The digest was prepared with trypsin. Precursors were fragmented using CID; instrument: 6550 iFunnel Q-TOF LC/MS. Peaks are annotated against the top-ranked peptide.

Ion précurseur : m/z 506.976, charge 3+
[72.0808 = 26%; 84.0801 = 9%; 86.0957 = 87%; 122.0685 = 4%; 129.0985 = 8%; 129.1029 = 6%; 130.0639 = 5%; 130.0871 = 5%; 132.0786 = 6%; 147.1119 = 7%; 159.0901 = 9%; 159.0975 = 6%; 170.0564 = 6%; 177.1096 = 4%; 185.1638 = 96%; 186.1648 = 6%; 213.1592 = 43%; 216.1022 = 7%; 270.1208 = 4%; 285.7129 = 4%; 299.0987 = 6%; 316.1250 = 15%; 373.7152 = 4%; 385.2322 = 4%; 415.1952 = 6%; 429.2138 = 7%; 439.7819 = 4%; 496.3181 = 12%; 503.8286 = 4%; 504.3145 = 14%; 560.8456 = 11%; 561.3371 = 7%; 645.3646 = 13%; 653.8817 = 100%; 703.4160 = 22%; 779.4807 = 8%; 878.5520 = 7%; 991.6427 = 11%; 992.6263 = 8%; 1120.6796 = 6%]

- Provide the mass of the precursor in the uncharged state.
  From (m/z − 1.00728) × 3 we get 1517.906 Da.

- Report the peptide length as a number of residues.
  12 amino acid residues.

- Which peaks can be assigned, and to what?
  y1 +K (147.1119); y4 +PLF (504.3145); y6 +FK (779.4807); y7 +V (878.5520); y7++ (439.7819); y8 +L (991.6427); y8++ (496.3181); y9 +E (1120.6796); y9++ (560.8456); y10++ +W (653.8817); y11++ +V (703.4160); b2 +LV (213.1592); y1-H2O (129.1029); y1-NH3 (130.0871); y10-NH3++ (645.3646); a2 (185.1638); int(VWE) (415.1952); int(WEL) (429.2138); imm V (72.0808); imm K-NH3 (84.0801); imm L/I (86.0957); imm W (159.0901); a2 13C (186.1648)

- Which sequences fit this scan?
  LVWELVFKPLFK
Reliability: almost certain

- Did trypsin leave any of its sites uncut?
  Count: 0.

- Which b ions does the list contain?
  b2.

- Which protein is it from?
  glutathione transferase (L484_009076, W9QLQ7, Morus notabilis), residues 159 to 170.

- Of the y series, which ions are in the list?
  y1, y4, y6, y7, y8, y9, y10 and y11.